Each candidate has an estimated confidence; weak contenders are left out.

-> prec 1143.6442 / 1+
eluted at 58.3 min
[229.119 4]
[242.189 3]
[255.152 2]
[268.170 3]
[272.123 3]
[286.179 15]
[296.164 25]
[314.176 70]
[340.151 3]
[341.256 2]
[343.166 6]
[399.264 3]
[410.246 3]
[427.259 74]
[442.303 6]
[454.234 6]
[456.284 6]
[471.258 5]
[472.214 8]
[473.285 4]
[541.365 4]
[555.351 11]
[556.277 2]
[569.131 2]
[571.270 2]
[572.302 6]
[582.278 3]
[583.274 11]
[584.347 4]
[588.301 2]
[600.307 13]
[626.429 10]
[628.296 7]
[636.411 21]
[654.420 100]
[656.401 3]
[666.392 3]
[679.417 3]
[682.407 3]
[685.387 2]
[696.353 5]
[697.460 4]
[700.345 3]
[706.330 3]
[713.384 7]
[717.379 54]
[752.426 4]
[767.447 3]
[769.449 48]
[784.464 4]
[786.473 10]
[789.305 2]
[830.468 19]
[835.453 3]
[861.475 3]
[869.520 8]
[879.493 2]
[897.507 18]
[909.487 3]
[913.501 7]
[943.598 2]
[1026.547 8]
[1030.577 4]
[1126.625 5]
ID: (+42.01)-ASLLKVDQEV (0.99)
Calculated monoisotopic mass: 1142.6183 Da
Matched intensity: 73%
Order not fixed by the main ion series: S2-L3
Marked peaks: y6 at 717.379; y7 at 830.468; y9 at 1030.577; b3 at 314.176; b4 at 427.259; b5 at 555.351; b6 at 654.420; b7 at 769.449; b8 at 897.507; b9 at 1026.547; y2-H2O at 229.119; y5-H2O at 571.270; y6-NH3 at 700.345; b6-H2O at 636.411; b7-NH3 at 752.426; b8-H2O at 879.493; a3 at 286.179; a4 at 399.264; a6 at 626.429; a8 at 869.520; int. LK at 242.189; int. LKV at 341.256; int. VDQ at 343.166; int. SLLK at 442.303; int. LKVD at 456.284; int. KVDQ at 471.258

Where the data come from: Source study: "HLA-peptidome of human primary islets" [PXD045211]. Material from Homo sapiens was analysed. Experimental condition: material: pancreatic islets; clinical group: non-diabetic donor; treatment: none (untreated); extract: HLA class I-bound peptides (W6/32 immunoprecipitation). The peptides were analyzed without enzymatic digestion. Acquisition instrument: timsTOF SCP.